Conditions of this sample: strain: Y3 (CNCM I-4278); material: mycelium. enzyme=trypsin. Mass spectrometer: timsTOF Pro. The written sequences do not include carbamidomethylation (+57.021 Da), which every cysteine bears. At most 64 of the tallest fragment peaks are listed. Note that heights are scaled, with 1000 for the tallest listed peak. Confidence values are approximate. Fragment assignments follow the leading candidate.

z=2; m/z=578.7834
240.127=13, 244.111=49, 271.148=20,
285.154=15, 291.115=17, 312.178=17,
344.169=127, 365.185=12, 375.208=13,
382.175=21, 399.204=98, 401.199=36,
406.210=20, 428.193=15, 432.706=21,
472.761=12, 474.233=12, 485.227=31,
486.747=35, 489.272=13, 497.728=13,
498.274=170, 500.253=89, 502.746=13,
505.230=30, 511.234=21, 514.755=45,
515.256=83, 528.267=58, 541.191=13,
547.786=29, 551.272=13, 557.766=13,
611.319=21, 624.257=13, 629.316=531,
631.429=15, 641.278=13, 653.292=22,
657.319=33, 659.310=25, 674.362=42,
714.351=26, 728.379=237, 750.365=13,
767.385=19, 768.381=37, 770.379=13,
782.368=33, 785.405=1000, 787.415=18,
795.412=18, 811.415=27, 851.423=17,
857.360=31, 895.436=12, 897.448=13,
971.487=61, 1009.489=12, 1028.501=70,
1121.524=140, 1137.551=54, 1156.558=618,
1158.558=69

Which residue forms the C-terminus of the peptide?
It is arginine (R).

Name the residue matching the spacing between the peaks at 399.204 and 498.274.
The gap equals 99.070 and corresponds to valine (V), which has a residue mass of 99.068.

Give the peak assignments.
312.18  y2 +HR
399.20  y3 +S
498.27  y4 +V
629.32  y5 +M
728.38  y6 +V
785.41  y7 +G
971.49  y8 +W
1028.50  y9 +G
514.76  y9²⁺
528.27  b6
659.31  b7 +M
611.32  y5-H2O
767.39  y7-H2O
768.38  y7-NH3
641.28  b7-H2O
1156.56  prec

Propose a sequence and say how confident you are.
- GAGWGVMVSHR (prob. 0.99)

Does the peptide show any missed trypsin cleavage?
No, none.

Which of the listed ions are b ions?
b6 and b7.